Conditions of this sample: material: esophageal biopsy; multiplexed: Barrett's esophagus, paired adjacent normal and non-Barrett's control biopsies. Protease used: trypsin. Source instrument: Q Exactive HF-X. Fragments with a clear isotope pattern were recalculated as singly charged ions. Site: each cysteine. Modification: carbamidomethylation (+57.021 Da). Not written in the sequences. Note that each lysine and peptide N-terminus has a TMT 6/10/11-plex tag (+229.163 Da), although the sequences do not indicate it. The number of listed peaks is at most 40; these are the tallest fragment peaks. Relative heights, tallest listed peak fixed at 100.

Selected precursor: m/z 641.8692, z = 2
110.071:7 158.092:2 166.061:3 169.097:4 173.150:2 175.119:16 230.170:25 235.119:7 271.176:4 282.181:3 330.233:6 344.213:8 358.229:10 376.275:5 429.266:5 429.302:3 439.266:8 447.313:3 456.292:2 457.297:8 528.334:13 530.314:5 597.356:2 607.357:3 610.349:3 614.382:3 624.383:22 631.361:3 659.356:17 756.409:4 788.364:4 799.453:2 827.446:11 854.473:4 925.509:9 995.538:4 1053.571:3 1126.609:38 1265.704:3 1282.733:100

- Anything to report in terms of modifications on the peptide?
  Nope.

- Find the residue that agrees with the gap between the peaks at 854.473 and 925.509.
  Here the gap is 71.036, a match for alanine (A) with its residue mass of 71.037.

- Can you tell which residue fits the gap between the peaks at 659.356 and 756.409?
  That is a gap of 97.053, so it matches proline (P) (residue mass 97.053).

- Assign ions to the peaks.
  175.119 y1 +R; 456.292 y4 +PAL; 624.383 y6 +PA; 854.473 y8 +TE; 925.509 y9 +A; 358.229 b1 +Q; 429.266 b2 +A; 530.314 b3 +T; 659.356 b4 +E; 756.409 b5 +P; 827.446 b6 +A; 995.538 b8 +PA; 158.092 y1-NH3; 271.176 y2-NH3; 439.266 y4-NH3; 607.357 y6-NH3; 330.233 a1; 631.361 a4; 799.453 a6; 1282.733 p; 282.181 internal-PAL; 230.170 intact tag

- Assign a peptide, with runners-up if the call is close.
  QATEPAPALR
Assignment confidence: confident
Could also be: n/a

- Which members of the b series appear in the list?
  b1, b2, b3, b4, b5, b6 and b8.

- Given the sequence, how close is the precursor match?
  Taking 641.8695 as the calculated m/z, the error equals -0.4 ppm.

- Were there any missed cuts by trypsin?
  It has none.